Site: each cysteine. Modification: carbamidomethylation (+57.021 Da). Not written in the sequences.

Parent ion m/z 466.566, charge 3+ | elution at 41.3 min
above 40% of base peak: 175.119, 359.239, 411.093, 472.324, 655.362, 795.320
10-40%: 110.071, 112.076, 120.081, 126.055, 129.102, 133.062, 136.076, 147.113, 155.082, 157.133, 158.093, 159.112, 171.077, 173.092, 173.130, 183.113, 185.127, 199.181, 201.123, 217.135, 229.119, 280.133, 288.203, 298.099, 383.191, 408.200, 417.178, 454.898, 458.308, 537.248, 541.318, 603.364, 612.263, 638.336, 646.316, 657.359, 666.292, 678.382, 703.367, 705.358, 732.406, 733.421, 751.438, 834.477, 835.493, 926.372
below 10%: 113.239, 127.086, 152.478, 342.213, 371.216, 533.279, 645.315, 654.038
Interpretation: K(+27.99)NHEEEMLALR
Confidence in the match: more likely than not
Other contenders: nothing close
Precursor neutral mass: 1396.676 Da
Ions assigned: 175.12 y1, 288.20 y2, 359.24 y3, 472.32 y4, 603.36 y5, 732.41 y6, 136.08 b2^2+, 408.20 b3, 537.25 b4, 666.29 b5, 795.32 b6, 926.37 b7, 158.09 y1-NH3, 342.21 y3-NH3, 129.10 a1, 157.13 int(LA-CO), 185.13 int(LA), 110.07 imm. H

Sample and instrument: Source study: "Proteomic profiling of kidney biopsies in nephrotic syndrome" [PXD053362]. The sample under study is from Homo sapiens. Kidney biopsies from children and adults with idiopathic nephrotic syndrome, classified as minimal change disease or focal segmental glomerulosclerosis across three age groups, were laser-microdissected into glomeruli and tubulointerstitium and analysed by label-free proteomics. The aim was to find proteomic patterns related to histological pattern and age. Experimental condition: material: laser-microdissected kidney biopsy tissue (FFPE); clinical group: idiopathic nephrotic syndrome. For digestion, trypsin was used. Acquisition: HCD on Orbitrap Exploris 480.